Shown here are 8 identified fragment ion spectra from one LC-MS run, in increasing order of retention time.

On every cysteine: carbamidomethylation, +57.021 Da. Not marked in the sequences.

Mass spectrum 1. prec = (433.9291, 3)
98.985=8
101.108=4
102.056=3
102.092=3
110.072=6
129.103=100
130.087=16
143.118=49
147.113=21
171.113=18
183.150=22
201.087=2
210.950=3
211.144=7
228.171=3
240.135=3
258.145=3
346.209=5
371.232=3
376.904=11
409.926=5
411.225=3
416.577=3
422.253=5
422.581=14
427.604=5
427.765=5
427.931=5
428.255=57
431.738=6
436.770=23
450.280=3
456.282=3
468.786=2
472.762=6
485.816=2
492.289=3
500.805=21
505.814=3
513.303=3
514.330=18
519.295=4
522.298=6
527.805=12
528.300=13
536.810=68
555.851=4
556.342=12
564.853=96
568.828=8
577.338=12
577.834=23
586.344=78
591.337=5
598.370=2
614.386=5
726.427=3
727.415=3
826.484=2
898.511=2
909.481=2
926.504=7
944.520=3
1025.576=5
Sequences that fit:
* KVAEIRKEAQK 0.99
Annotated peaks:
- a1, 101.108
- imm. E, 102.056
- y1-H2O, 129.103
- y1-NH3, 130.087
- VA-CO internal, 143.118
- y1, 147.113
- VA internal, 171.113
- AE internal, 201.087
- b2-NH3, 211.144
- b2, 228.171
- y2-NH3, 258.145
- y3, 346.209
- b4-NH3, 411.225
- y7-H2O++, 427.765
- prec-H2O+++, 427.931
- b4, 428.255
- y7++, 436.770
- b8-H2O++, 468.786
- y8-H2O++, 492.289
- y9-H2O++, 527.805
- y9-NH3++, 528.300
- y9++, 536.810
- b10-NH3++, 568.828
- b10++, 577.338
- y10-NH3++, 577.834
- y10++, 586.344

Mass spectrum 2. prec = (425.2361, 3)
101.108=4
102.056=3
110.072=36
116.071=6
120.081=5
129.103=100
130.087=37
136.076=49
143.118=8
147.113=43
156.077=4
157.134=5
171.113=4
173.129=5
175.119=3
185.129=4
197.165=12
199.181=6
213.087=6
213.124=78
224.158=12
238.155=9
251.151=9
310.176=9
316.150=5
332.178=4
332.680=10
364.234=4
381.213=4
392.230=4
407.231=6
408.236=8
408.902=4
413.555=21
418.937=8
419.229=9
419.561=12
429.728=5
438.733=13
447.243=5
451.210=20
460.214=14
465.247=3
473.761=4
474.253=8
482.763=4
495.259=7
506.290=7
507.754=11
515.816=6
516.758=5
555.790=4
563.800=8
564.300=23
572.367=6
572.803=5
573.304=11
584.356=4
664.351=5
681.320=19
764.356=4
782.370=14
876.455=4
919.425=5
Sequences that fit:
* KIIHTGENAYK 0.99
Annotated peaks:
- a1, 101.108
- imm. E, 102.056
- imm. H, 110.072
- y1-H2O, 129.103
- y1-NH3, 130.087
- imm. Y, 136.076
- y1, 147.113
- b4-NH3++, 238.155
- IH internal, 251.151
- y2, 310.176
- IIH internal, 364.234
- y3, 381.213
- prec-H2O+++, 419.229
- prec-NH3+++, 419.561
- b8-NH3++, 438.733
- b8++, 447.243
- y8-H2O++, 451.210
- y8++, 460.214
- b9-H2O++, 473.761
- b9-NH3++, 474.253
- b9++, 482.763
- y4, 495.259
- y9-H2O++, 507.754
- y9++, 516.758
- b10-NH3++, 555.790
- b10++, 564.300
- y10++, 573.304
- y6, 681.320
- y7-H2O, 764.356
- y7, 782.370
- b8-NH3, 876.455
- y8, 919.425

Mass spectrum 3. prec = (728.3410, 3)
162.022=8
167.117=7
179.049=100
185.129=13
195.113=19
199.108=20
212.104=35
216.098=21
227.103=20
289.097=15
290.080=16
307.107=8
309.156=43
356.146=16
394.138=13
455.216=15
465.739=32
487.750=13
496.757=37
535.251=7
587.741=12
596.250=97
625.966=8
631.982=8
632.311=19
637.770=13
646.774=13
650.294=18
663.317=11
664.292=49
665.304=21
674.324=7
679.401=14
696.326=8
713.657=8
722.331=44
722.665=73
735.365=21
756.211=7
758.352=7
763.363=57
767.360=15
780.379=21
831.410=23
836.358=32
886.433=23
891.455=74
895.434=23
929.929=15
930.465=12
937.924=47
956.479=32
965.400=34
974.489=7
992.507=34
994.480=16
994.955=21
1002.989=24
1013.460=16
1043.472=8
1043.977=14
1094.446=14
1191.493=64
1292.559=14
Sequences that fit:
* PPNPEEVKTPEEGEKQSQC 0.99
Annotated peaks:
- a2, 167.117
- y1, 179.049
- b2, 195.113
- TP internal, 199.108
- PN internal, 212.104
- QS internal, 216.098
- PE internal, 227.103
- y2-H2O, 289.097
- y2-NH3, 290.080
- y2, 307.107
- b3, 309.156
- PEE internal, 356.146
- y3, 394.138
- PEEV internal, 455.216
- b9-H2O++, 487.750
- b9++, 496.757
- b5, 535.251
- y10-NH3++, 587.741
- y10++, 596.250
- y11-H2O++, 637.770
- y11++, 646.774
- y5, 650.294
- b6, 664.292
- b12++, 674.324
- prec-H2O+++, 722.331
- prec-NH3+++, 722.665
- a7, 735.365
- b14-H2O++, 758.352
- b7, 763.363
- b14++, 767.360
- b15++, 831.410
- y7, 836.358
- b16-H2O++, 886.433
- b8, 891.455
- b16++, 895.434
- y16++, 937.924
- y8, 965.400
- b9-H2O, 974.489
- b9, 992.507
- b18-NH3++, 994.480
- y17++, 994.955
- b18++, 1002.989
- y18++, 1043.472
- y18++ isotope, 1043.977
- y9, 1094.446
- y10, 1191.493
- y11, 1292.559

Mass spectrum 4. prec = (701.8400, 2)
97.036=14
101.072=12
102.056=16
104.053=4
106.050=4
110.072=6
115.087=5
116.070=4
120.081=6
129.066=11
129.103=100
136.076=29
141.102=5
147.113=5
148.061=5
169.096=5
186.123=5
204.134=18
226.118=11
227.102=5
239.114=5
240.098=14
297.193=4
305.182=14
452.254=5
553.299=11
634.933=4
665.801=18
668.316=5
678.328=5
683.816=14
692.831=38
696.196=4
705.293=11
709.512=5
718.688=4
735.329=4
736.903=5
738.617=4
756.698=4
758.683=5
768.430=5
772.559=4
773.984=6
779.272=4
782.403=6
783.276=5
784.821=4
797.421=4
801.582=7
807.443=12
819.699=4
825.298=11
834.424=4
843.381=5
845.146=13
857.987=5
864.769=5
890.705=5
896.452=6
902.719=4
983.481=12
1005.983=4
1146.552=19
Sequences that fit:
* QQYSNTQTFTGK 0.99
Annotated peaks:
- a1, 101.072
- imm. F, 120.081
- y1-H2O, 129.103
- imm. Y, 136.076
- y1, 147.113
- y2-H2O, 186.123
- y2, 204.134
- b2-H2O, 239.114
- b2-NH3, 240.098
- y3, 305.182
- y4, 452.254
- y5, 553.299
- prec-H2O++, 692.831
- b6-NH3, 705.293
- y7, 782.403
- y8, 896.452
- y9, 983.481
- y10, 1146.552

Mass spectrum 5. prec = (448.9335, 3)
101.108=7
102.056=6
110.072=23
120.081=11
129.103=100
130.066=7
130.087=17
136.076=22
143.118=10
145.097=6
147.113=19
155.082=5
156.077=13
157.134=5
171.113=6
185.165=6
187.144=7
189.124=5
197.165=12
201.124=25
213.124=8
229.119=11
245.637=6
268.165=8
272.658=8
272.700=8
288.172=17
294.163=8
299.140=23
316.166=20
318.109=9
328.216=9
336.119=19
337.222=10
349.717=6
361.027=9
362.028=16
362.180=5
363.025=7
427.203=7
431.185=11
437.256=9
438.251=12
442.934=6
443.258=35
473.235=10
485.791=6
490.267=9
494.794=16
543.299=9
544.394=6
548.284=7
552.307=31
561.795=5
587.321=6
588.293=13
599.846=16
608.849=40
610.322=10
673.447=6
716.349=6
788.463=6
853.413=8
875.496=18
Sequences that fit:
* KLDISDELRKK 0.99
Annotated peaks:
- a1, 101.108
- imm. E, 102.056
- y1-H2O, 129.103
- y1-NH3, 130.087
- y1, 147.113
- y4++, 272.700
- y5-H2O++, 328.216
- y5++, 337.222
- y7++, 438.251
- prec-H2O+++, 442.934
- prec-NH3+++, 443.258
- y8-H2O++, 485.791
- y8++, 494.794
- y9-H2O++, 543.299
- y4, 544.394
- y9++, 552.307
- b10++, 599.846
- y10++, 608.849
- y6, 788.463
- y7, 875.496

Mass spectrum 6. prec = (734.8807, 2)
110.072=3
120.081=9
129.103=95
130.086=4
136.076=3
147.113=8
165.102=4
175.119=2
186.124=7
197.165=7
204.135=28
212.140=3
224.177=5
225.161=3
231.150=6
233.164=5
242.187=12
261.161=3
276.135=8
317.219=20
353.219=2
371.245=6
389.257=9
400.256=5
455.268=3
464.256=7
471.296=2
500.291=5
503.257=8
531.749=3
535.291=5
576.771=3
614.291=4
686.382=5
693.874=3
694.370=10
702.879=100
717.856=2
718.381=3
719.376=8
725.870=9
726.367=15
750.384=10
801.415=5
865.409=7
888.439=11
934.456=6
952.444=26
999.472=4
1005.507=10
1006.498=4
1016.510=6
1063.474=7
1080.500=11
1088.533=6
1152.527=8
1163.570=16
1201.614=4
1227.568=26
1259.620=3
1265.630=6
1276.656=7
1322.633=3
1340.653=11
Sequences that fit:
* KLFQSDTNAM(+15.99)LGK 0.99
Annotated peaks:
- imm. F, 120.081
- y1-H2O, 129.103
- y1-NH3, 130.086
- y1, 147.113
- y2-H2O, 186.124
- y2, 204.135
- b2-H2O, 224.177
- b2-NH3, 225.161
- LF-CO internal, 233.164
- b2, 242.187
- LF internal, 261.161
- FQ internal, 276.135
- y3, 317.219
- b3-H2O, 371.245
- b3, 389.257
- y4-CH4SO, 400.256
- y4, 464.256
- y5-CH4SO, 471.296
- b4-NH3, 500.291
- b9++, 503.257
- y10-H2O++, 531.749
- y5, 535.291
- b10++, 576.771
- y11++, 614.291
- y7-CH4SO, 686.382
- prec-CH4SO++, 702.879
- b6, 719.376
- prec-H2O++, 725.870
- prec-NH3++, 726.367
- y7, 750.384
- y8-CH4SO, 801.415
- y8, 865.409
- y9-CH4SO, 888.439
- b8, 934.456
- y9, 952.444
- b9, 1005.507
- y10-NH3, 1063.474
- y10, 1080.500
- b10-CH4SO, 1088.533
- b10, 1152.527
- y11-CH4SO, 1163.570
- y11, 1227.568
- b11, 1265.630
- y12-CH4SO, 1276.656
- b12, 1322.633
- y12, 1340.653

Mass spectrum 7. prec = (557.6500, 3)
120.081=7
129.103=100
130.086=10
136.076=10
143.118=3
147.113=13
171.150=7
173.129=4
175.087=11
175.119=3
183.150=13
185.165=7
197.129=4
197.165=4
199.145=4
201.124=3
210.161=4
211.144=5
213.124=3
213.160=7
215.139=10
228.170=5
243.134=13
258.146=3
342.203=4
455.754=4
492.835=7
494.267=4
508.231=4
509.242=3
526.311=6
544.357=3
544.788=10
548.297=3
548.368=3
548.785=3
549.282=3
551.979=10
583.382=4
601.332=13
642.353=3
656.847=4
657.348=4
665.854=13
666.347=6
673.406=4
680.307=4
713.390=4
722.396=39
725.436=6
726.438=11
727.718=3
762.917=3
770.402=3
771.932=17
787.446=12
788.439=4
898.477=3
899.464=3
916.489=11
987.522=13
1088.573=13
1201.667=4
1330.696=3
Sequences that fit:
* KVLELTAENERLQK 0.90
Annotated peaks:
- y1-H2O, 129.103
- y1-NH3, 130.086
- y1, 147.113
- VL-CO internal, 185.165
- LT-H2O internal, 197.129
- b2-H2O, 210.161
- b2-NH3, 211.144
- VL internal, 213.160
- LT internal, 215.139
- b2, 228.170
- LE internal, 243.134
- y2-NH3, 258.146
- VLE internal, 342.203
- y8++, 494.267
- y4, 544.357
- y9++, 544.788
- prec-NH3+++, 551.979
- b5, 583.382
- y10++, 601.332
- b11++, 642.353
- y11-H2O++, 656.847
- y11-NH3++, 657.348
- y11++, 665.854
- y5, 673.406
- y12-H2O++, 713.390
- y12++, 722.396
- b13++, 762.917
- y13++, 771.932
- y6, 787.446
- y7-H2O, 898.477
- y7-NH3, 899.464
- y7, 916.489
- y8, 987.522
- y9, 1088.573
- y10, 1201.667
- y11, 1330.696

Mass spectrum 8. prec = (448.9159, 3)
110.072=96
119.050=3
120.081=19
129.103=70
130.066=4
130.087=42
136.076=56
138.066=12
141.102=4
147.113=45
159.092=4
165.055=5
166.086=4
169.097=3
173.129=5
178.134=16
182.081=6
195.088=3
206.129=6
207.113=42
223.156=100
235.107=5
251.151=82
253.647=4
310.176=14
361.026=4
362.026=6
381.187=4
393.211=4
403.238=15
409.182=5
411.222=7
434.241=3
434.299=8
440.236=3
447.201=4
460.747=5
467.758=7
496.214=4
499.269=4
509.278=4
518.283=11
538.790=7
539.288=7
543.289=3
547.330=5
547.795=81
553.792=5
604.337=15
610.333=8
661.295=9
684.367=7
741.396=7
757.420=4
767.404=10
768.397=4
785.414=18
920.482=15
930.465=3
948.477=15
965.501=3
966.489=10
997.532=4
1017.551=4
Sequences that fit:
* HLPWRMLTYK 0.99
Annotated peaks:
- imm. H, 110.072
- y1-H2O, 129.103
- y1-NH3, 130.087
- imm. Y, 136.076
- y1, 147.113
- imm. W, 159.092
- a2, 223.156
- b2, 251.151
- y2, 310.176
- y3-H2O, 393.211
- y3, 411.222
- b7++, 467.758
- y7++, 499.269
- b8-H2O++, 509.278
- b8++, 518.283
- y8-H2O++, 538.790
- y8-H2O++ isotope, 539.288
- y8++, 547.795
- y9++, 604.337
- PWRML internal, 684.367
- PWRMLT internal, 785.414
- y7, 997.532
- b8-H2O, 1017.551

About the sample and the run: Organism(s): Homo sapiens. Ions fragmented via HCD.